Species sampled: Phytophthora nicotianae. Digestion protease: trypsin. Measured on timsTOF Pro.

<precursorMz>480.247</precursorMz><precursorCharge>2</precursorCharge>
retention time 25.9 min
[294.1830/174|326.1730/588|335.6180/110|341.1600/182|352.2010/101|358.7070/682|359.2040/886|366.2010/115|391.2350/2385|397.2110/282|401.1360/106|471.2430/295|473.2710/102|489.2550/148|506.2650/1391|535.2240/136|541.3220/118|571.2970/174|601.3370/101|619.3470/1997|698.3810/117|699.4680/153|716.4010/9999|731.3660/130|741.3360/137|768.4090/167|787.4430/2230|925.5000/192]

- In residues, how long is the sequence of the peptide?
  9 amino acid residues.

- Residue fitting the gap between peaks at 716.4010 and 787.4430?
  The match is alanine (A): gap 71.0420, residue mass 71.0371.

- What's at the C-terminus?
  Residue: lysine (K).

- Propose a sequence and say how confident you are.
  GDAPLDPFK (prob. 99%)

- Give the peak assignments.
  294.1830 [y2] | 391.2350 [y3] | 506.2650 [y4] | 619.3470 [y5] | 716.4010 [y6] | 358.7070 [y6++] | 787.4430 [y7] | 601.3370 [y5-H2O] | 698.3810 [y6-H2O] | 471.2430 [precursor-H2O++] | 326.1730 [internal-PLD] | 397.2110 [internal-DAPL]

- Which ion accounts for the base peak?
  The m/z 716.4010 peak is y6, meaning the last 6 residues (PLDPFK), charge 1+.

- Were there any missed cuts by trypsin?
  None were missed.